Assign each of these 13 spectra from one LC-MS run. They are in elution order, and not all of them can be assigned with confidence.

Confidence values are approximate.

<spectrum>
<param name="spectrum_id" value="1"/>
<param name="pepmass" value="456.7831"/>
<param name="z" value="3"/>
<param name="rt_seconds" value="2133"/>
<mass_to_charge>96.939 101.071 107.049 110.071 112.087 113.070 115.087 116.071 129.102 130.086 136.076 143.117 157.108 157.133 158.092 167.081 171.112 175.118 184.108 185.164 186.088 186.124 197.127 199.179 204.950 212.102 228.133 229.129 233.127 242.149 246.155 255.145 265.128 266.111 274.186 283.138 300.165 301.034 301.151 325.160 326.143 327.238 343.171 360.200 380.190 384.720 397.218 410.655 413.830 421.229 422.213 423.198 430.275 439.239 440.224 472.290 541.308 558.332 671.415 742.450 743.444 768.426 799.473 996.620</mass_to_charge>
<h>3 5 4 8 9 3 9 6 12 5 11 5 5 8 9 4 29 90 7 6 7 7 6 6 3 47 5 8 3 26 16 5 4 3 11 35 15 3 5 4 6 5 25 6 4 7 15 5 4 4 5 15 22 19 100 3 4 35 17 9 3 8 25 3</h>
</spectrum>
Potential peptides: no peptide assigned
Measured neutral mass: 1367.327 Da

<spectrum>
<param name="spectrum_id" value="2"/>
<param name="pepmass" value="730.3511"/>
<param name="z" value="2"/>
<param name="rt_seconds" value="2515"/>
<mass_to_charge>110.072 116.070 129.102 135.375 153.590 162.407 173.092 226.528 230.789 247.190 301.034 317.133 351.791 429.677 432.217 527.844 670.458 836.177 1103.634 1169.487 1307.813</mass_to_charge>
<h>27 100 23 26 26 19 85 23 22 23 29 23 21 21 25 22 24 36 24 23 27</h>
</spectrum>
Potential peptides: {"HKC(cam)LSVFVNDSGP": "uncertain, 55%"}
Measured neutral mass: 1458.688 Da
Fragment assignments:
110.07	Imm-H
116.07	y1
173.09	y2

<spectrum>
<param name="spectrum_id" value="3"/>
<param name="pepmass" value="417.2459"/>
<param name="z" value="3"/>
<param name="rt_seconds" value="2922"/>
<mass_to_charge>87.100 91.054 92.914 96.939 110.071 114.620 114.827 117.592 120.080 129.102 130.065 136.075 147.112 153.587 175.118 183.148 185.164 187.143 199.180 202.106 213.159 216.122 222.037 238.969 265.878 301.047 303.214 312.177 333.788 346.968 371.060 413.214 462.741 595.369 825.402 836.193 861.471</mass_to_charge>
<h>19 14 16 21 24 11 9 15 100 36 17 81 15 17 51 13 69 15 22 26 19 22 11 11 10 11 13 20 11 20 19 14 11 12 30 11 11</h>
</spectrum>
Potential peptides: {"VLLVDDHALVR": "secure, 99%"}
Share of listed intensity explained: 23%; Organism: Nitrospira moscoviensis; Measured neutral mass: 1248.716 Da
Fragment assignments:
110.07	Imm-H
175.12	y1
185.16	a2
213.16	b2
413.21	y7^2+
462.74	y8^2+
595.37	y5

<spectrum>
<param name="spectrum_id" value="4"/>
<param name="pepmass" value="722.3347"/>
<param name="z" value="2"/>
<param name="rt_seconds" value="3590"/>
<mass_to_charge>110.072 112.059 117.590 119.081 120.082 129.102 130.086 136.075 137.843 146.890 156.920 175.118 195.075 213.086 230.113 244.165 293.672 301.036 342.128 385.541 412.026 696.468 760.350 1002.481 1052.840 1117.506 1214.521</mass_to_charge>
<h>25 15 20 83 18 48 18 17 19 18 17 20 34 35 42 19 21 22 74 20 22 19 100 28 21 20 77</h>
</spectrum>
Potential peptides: {"TQPDELPGMWNR": "probable, 90%"}
Share of listed intensity explained: 37%; Organism: Nitrospira moscoviensis; Measured neutral mass: 1442.655 Da
Fragment assignments:
175.12	y1
213.09	b2-17
230.11	b2
342.13	int(PDE)
760.35	y6
1002.48	y8
1117.51	y9

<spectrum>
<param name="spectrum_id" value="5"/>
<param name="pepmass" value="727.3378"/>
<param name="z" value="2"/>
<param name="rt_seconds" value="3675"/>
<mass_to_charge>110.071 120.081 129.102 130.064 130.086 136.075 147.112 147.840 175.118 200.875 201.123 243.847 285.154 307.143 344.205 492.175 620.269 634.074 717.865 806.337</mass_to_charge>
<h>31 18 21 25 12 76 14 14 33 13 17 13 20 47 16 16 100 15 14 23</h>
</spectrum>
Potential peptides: {"LSYGVQWPTDC(cam)K": "probable, 90%"}
Share of listed intensity explained: 57%; Organism: Nitrospira moscoviensis; Measured neutral mass: 1452.661 Da
Fragment assignments:
129.10	y1-18
130.09	y1-17
136.08	Imm-Y
147.11	y1
201.12	b2
285.15	int(GVQ)
307.14	y2
620.27	y5

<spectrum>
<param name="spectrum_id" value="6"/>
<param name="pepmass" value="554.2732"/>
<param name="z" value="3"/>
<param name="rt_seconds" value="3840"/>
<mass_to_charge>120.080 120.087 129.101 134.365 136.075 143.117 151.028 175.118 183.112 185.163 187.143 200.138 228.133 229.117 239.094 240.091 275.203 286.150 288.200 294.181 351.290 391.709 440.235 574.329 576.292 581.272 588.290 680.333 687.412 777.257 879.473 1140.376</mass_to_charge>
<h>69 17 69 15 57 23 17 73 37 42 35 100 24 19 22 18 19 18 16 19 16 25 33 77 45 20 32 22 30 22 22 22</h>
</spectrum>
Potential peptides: {"HDGSALVLYEAAMQR": "favoured, 75%"}
Measured neutral mass: 1659.798 Da
Fragment assignments:
136.08	Imm-Y
175.12	y1
286.15	y2-17
576.29	y5
581.27	b6
680.33	b7

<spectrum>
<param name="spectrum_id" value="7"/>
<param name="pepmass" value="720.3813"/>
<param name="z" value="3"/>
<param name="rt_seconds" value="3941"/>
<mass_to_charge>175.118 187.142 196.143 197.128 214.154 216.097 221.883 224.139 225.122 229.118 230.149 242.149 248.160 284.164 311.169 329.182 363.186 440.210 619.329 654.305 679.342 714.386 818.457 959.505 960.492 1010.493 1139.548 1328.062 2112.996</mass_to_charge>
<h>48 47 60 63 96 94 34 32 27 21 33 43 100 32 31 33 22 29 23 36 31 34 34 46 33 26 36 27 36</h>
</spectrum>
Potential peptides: {"QLSQILTHVEKLDQYDTK": "probable, 90%"}
Share of listed intensity explained: 62%; Organism: Nitrospira moscoviensis; Measured neutral mass: 2158.122 Da
Fragment assignments:
214.15	a2
216.10	int(SQ)
224.14	b2-18
225.12	b2-17
229.12	int(VE)
230.15	y2-18
242.15	b2
248.16	y2
311.17	b3-18
329.18	b3
363.19	y3
440.21	b4-17
654.31	y5
679.34	y11-18^2+
714.39	prec-18^3+
959.51	y16^2+
1139.55	y9

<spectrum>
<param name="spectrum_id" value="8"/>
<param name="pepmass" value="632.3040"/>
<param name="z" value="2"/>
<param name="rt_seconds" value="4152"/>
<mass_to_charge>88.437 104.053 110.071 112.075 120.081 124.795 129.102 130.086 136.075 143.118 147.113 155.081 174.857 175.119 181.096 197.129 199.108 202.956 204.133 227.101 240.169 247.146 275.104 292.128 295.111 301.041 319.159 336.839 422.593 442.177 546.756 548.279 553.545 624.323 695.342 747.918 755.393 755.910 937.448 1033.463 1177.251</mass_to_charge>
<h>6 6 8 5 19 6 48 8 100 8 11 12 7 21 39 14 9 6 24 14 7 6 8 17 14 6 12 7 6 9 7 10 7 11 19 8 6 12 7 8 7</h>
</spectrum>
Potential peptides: {"YQYMFVIDGK": "favoured, 65%"}
Measured neutral mass: 1262.593 Da
Fragment assignments:
104.05	Imm-M
120.08	Imm-F
129.10	y1-18
130.09	y1-17
136.08	Imm-Y
147.11	y1
204.13	y2
275.10	b2-17
292.13	b2
319.16	y3
442.18	int(YMF)

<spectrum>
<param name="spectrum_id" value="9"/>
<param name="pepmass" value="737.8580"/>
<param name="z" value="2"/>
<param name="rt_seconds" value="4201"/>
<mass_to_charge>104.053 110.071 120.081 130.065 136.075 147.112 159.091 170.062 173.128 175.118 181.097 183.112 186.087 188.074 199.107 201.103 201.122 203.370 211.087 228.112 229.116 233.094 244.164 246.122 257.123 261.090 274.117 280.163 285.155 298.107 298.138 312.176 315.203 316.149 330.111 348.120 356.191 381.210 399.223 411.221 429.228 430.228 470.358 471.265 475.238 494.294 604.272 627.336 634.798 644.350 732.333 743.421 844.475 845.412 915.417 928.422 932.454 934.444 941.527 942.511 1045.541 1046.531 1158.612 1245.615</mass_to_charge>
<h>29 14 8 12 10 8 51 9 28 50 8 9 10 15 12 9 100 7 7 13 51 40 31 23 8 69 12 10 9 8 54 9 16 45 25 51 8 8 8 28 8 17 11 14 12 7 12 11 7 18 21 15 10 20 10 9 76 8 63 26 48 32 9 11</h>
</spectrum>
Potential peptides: {"MESWPTVTLDAPK": "probable, 90%"}
Share of listed intensity explained: 33%; Organism: Nitrospira moscoviensis; Measured neutral mass: 1473.701 Da
Fragment assignments:
104.05	Imm-M
147.11	y1
159.09	Imm-W
233.09	a2
244.16	y2
261.09	b2
315.20	y3
330.11	b3-18
348.12	b3
399.22	int(PTVT)
430.23	y4
471.27	y9^2+
627.34	y6-17
743.42	y7
844.48	y8
941.53	y9
Probable co-eluting peptide: DLSILSLQEYHR/2 at m/z 737.38, with y1 175.12, b2 229.12, y2 312.18, b3 316.15, y3 475.24, y7 932.45, y8 1045.54

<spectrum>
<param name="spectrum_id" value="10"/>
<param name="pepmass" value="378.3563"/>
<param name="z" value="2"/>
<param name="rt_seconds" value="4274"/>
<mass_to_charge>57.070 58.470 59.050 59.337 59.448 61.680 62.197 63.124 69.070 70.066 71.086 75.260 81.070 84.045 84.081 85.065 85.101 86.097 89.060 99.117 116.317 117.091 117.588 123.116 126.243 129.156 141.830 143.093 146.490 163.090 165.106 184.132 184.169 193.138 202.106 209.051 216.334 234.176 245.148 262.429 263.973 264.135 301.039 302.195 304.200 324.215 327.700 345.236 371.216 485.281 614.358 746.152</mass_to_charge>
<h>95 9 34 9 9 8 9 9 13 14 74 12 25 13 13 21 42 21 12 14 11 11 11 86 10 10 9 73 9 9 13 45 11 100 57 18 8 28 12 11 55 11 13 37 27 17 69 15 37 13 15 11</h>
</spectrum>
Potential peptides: none found
Measured neutral mass: 754.698 Da

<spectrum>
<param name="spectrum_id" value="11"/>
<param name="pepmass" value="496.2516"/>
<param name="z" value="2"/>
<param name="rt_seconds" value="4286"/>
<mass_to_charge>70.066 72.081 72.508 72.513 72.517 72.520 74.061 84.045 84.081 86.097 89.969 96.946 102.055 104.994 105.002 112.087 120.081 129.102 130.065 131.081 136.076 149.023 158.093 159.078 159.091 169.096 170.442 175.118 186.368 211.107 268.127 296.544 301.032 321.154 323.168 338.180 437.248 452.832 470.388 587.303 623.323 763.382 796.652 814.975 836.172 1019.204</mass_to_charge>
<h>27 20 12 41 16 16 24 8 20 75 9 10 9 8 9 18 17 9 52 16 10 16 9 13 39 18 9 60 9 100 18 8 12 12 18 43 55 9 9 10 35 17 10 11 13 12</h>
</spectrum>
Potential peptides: unassigned
Measured neutral mass: 990.489 Da

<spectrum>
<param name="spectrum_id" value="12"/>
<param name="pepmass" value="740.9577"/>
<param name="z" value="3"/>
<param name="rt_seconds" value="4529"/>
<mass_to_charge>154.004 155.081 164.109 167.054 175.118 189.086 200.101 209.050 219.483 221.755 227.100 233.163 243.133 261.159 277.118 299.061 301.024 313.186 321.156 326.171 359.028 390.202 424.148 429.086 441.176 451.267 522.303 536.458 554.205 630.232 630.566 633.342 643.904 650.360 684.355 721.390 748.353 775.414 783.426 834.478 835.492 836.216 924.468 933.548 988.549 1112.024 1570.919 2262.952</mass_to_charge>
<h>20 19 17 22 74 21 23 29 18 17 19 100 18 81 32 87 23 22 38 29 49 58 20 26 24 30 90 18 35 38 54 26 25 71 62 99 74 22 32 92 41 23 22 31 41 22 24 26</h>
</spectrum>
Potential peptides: unidentified
Measured neutral mass: 2219.851 Da

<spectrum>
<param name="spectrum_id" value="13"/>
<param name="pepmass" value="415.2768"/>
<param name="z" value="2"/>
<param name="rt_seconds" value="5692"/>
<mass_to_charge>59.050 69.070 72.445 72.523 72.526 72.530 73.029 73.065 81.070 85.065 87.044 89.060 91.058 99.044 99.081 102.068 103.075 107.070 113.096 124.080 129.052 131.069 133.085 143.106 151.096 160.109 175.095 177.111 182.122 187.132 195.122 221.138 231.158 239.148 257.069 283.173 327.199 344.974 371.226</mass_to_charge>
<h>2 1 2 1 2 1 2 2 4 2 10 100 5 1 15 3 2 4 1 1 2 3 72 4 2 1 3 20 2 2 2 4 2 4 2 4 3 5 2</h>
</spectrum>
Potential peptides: {"VKVSLVGK": "uncertain, 40%"}
Measured neutral mass: 828.539 Da
Fragment assignments: none

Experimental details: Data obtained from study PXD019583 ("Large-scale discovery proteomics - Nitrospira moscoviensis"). The sample is from Nitrospira moscoviensis. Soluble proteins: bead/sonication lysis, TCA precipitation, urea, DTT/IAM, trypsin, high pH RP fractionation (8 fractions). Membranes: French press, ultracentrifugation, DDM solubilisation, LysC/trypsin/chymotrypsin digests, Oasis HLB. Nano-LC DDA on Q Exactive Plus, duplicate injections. Sample conditions: run type: fraction series; strain: M-1; genome: NZ_CP011801.1; material: cells; medium: NOB mineral salts medium with nitrite; setting: membrane bioreactor, steady state; extract: soluble protein fraction, high pH reversed-phase fractionated; fraction: high pH fraction 5. Digestion protease: trypsin.